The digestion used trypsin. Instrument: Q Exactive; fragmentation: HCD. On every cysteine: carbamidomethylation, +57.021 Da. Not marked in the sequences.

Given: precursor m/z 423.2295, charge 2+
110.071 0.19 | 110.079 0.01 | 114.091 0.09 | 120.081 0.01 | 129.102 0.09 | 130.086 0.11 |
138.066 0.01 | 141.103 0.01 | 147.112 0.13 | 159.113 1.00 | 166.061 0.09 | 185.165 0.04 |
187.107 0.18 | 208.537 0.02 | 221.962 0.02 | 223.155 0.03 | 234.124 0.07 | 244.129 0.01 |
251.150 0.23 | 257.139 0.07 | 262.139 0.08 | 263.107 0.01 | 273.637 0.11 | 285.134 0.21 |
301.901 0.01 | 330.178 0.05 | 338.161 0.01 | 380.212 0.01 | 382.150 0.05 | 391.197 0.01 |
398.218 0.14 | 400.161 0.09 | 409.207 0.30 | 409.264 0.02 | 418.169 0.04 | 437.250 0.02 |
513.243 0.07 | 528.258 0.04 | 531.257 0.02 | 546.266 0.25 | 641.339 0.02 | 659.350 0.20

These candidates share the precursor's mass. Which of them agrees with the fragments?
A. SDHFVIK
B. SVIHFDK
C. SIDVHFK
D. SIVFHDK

Choice B, SVIHFDK.

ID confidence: very strong
Fragment annotation:
immonium H 110.07
immonium F 120.08
y1-18 129.10
y1-17 130.09
y1 147.11
a2 159.11
b2 187.11
internal IH-28 223.16
y2-18 244.13
internal IH 251.15
internal HF-28 257.14
y2 262.14
y4^2 273.64
internal HF 285.13
y5^2 330.18
y3-18 391.20
internal IHF 398.22
internal HFD 400.16
y3 409.21
b4 437.25
internal IHFD 513.24
y4-18 528.26
y4 546.27
y5-18 641.34
y5 659.35